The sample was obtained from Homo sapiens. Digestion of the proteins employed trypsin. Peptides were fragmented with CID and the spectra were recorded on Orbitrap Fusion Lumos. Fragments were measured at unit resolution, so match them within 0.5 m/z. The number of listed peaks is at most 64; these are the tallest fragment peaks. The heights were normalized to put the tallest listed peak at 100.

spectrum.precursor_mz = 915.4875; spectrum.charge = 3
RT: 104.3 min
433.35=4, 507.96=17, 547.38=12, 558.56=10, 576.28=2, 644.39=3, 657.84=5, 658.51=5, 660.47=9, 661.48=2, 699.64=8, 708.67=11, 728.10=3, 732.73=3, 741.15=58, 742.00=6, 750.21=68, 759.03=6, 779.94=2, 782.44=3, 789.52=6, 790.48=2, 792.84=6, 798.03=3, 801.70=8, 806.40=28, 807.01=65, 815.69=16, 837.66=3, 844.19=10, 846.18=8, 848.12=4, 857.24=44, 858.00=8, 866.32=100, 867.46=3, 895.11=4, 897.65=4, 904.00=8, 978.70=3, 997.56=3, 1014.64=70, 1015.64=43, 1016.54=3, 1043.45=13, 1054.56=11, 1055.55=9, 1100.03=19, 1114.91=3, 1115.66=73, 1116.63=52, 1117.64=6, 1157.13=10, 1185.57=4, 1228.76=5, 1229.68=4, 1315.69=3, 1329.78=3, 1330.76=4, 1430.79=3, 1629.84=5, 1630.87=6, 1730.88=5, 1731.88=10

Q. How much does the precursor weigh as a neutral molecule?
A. The neutral mass is 2743.441 Da, from (m/z − 1.00728) × 3.

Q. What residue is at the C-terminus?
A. K (lysine).

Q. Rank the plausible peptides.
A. (tmt)-HVNMAGTNPYTTITPQEINGK(tmt) (prob. 99%)

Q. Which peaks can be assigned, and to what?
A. b14++ = 866.32; y8+ = 1115.66; y7+ = 1014.64; y8+ isotope = 1116.63; b14-H2O++ = 857.24; y7+ isotope = 1015.64; b13-H2O++ = 806.40; b18++ = 1100.03; y7++ = 507.96; b13++ = 815.69; b17++ = 1043.45; y3+ = 547.38; b8+ = 1054.56; b11++ = 708.67; y8++ = 558.56; y4+ = 660.47; b8+ isotope = 1055.55; b11-H2O++ = 699.64; y13++ = 846.18; b12++ = 759.03; y5+ = 789.52; b14+ = 1730.88; b10++ = 657.84; y9+ = 1228.76; b13+ = 1629.84; y2+ = 433.35; y9+ isotope = 1229.68; b5+ = 782.44; b16++ = 978.70; y7-NH3+ = 997.56; y11+ = 1430.79; y10+ = 1329.78; y4+ isotope = 661.48; y5+ isotope = 790.48; b9++ = 576.28